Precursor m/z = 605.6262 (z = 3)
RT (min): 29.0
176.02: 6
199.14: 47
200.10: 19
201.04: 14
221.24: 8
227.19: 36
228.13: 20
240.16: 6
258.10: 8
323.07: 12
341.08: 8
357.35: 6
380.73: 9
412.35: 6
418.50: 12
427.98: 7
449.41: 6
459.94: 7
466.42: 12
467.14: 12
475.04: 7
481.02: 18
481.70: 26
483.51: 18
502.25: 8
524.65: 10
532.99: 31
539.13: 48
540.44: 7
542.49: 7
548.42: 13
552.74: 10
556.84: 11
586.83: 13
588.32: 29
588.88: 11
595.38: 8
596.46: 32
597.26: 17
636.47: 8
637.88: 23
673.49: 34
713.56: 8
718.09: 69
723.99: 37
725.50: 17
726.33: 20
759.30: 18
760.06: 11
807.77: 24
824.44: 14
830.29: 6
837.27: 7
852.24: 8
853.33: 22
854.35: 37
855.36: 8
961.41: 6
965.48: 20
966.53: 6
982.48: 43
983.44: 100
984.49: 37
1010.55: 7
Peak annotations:
y7++ 380.73
y9++ +GD 467.14
y10++ +D 524.65
y11++ +G 552.74
y13++ +VA 637.88
y14++ +A 673.49
y14+++ 449.41
y15++ +T 723.99
y16++ +A 759.30
y17++ +P 807.77
y17+++ 539.13
y5 or y12++ 588.32
Proposed peptide: EAPATAVAGDGDN(deam)GSGLRR
Probability correct: 0.70
Neutral mass: 1813.857 Da

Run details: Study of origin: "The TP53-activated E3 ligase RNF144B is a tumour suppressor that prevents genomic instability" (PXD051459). The analysed material came from Mus musculus. The study asks which proteins the TP53 target E3 ubiquitin ligase RNF144B controls during suppression of transformation. Oncogene-expressing (E1A and HRas G12V) mouse embryonic fibroblasts carrying a control shRNA against Renilla luciferase or an shRNA against Rnf144b were compared by label-free steady-state proteomics in three biological replicates each. GFP-sorted MEFs lysed in 6 M urea/200 mM ammonium bicarbonate, sonicated, digested with trypsin and Lys-C; 2 µg analysed label-free by LC-MS/MS with a 90 min gradient on an Orbitrap Eclipse; Proteome Discoverer/Mascot search. Experimental condition: material: oncogene-expressing (E1A, HRas G12V) mouse embryonic fibroblasts; genotype: control shRNA (Renilla); medium: DMEM with 10% FBS. The proteins were cleaved with trypsin. The instrument in this experiment was Orbitrap Eclipse; ions were fragmented by HCD. Fragment masses are of low resolution, good to about 0.5 m/z.